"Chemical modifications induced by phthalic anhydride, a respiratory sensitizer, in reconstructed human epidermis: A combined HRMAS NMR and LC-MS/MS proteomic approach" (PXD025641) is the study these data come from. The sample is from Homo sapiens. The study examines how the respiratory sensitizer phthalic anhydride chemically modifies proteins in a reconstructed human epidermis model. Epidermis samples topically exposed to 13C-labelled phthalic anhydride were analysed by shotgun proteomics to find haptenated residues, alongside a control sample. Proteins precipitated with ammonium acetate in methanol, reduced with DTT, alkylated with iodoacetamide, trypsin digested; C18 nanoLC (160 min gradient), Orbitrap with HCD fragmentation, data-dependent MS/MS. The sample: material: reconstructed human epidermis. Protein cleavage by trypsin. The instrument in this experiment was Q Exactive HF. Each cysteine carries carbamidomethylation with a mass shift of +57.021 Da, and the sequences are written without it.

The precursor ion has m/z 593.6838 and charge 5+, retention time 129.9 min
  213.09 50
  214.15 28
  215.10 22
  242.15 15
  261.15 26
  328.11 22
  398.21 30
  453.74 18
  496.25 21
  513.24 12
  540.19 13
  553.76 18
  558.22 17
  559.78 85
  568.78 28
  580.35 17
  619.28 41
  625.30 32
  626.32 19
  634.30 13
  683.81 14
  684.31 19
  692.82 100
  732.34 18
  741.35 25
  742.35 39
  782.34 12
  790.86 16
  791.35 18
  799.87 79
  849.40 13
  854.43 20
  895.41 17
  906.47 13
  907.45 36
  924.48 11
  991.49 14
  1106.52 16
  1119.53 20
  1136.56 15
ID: QILKNPDDPDMVDVFMDHLDIDHNK [99%]
Theoretical neutral mass: 2963.3793 Da
Error: +1.1 ppm
Share of listed intensity explained: 95%
Source protein: Filaggrin (FLG, P20930)
Residues: 43-67
Order taken from the database: Q1-I2, L3-D8, P9-D10, D20-I21, N24-K25
Ions assigned: 213.09 internal PD; 214.15 a2; 215.10 internal VD; 242.15 b2; 261.15 y2; 328.11 internal PDD; 398.21 y3; 453.74 b8-H2O(2+); 496.25 y8(2+); 513.24 y4; 540.19 internal PDDPD; 553.76 y9(2+); 558.22 internal PDMVD; 559.78 b10-H2O(2+); 568.78 b10(2+); 580.35 b5-NH3; 619.28 y10(2+); 625.30 b11-H2O(2+); 634.30 b11(2+); 683.81 y11-H2O(2+); 684.31 y11-H2O(2+) 13C; 692.82 y11(2+); 732.34 b13-H2O(2+); 741.35 y6; 742.35 y12(2+); 790.86 y13-H2O(2+); 791.35 y13-NH3(2+); 799.87 y13(2+); 849.40 y14(2+); 854.43 y7; 906.47 b8-H2O; 907.45 b8-NH3; 924.48 b8; 991.49 y8; 1106.52 y9; 1119.53 b10-NH3; 1136.56 b10